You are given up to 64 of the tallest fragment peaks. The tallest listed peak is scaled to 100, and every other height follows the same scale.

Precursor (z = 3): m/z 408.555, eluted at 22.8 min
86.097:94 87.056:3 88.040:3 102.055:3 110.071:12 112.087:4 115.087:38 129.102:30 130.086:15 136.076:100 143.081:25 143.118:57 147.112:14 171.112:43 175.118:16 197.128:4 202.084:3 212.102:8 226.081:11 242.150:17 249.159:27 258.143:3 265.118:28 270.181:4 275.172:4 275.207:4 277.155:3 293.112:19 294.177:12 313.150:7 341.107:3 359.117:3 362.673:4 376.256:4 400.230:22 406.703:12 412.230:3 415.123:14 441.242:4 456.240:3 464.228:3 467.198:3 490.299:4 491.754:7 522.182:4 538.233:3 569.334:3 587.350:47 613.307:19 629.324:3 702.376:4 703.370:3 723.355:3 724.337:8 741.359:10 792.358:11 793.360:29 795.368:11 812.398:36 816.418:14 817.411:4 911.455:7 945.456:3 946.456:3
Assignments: y_1 (147.112), y_2 (275.172), y_3 (412.230), y_5 (613.307), y_6 (741.359), y_7 (812.398), y_7²⁺ (406.703), y_8 (911.455), y_8²⁺ (456.240), y_9²⁺ (491.754), b_2 (143.081), b_3 (242.150), y_1-H2O (129.102), y_1-NH3 (130.086), y_2-NH3 (258.143), y_6-H2O (723.355), y_6-NH3 (724.337), y_6-NH3²⁺ (362.673), y_7-NH3 (795.368), a_2 (115.087), internal VAV (270.181), internal QSNH (467.198), immonium N (87.056), immonium H (110.071)
Proposed sequence: AAVAVAQSNHQK (0.99)
Chemical formula: C51H86N18O17
Share of listed intensity explained: 32%
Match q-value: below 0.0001
From protein: Eisosome protein 1 (EIS1, Q05050)
Position in protein: 360-371
Protein's organism: Saccharomyces cerevisiae
Neutral mass: 1222.643 Da
Looks chimeric with: IYENDPNTKK, charge 3, m/z 407.88; its peaks: y_2 (275.207), b_2 (277.155), y_3 (376.256), y_4 (490.299), y_5 (587.350), y_6 (702.376), y_7 (816.418), y_8 (945.456)

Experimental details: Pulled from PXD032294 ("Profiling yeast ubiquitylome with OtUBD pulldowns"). Taxon: Saccharomyces cerevisiae. Sample details: material: whole cell lysate, affinity pulldown eluate; medium: YPD; time: mid-exponential phase. Proteolytic enzyme: trypsin. The spectra were recorded on Q Exactive.